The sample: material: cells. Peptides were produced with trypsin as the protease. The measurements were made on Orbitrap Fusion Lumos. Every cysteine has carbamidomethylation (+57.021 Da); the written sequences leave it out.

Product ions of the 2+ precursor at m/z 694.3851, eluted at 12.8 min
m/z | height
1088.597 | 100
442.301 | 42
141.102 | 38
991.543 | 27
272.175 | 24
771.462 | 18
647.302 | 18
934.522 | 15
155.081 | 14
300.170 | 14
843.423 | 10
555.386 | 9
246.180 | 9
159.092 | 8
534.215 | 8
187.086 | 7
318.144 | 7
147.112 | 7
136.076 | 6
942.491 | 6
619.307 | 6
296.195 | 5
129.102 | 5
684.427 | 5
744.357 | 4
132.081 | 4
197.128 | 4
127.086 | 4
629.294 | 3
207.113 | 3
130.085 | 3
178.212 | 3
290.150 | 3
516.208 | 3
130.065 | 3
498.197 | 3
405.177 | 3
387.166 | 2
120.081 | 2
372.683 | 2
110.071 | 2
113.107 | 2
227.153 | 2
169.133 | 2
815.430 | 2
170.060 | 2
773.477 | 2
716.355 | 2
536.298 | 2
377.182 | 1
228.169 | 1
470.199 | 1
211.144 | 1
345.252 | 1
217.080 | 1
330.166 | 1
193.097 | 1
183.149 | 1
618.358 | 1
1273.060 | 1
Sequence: IWPGYSELPVVK
Probability correct: 99%
Formula: C68H102N14O17 | Theoretical neutral mass: 1386.7547 Da | Mass error: +0.7 ppm | Matched intensity: 75% | Stretches of unproven order: I1-W2
Assignments: 127.086 int PG-CO | 129.102 y1-H2O | 130.085 y1-NH3 | 136.076 imm(Y) | 147.112 y1 | 155.081 int PG | 159.092 imm(W) | 169.133 int PV-CO | 183.149 int LP-CO | 197.128 int PV | 211.144 int LP | 217.080 int SE | 228.169 y2-H2O | 246.180 y2 | 272.175 a2 | 296.195 int PVV | 300.170 b2 | 318.144 int PGY | 330.166 int SEL | 345.252 y3 | 405.177 int PGYS | 442.301 y4 | 534.215 int PGYSE | 555.386 y5 | 647.302 int PGYSEL | 684.427 y6 | 771.462 y7 | 934.522 y8 | 991.543 y9 | 1088.597 y10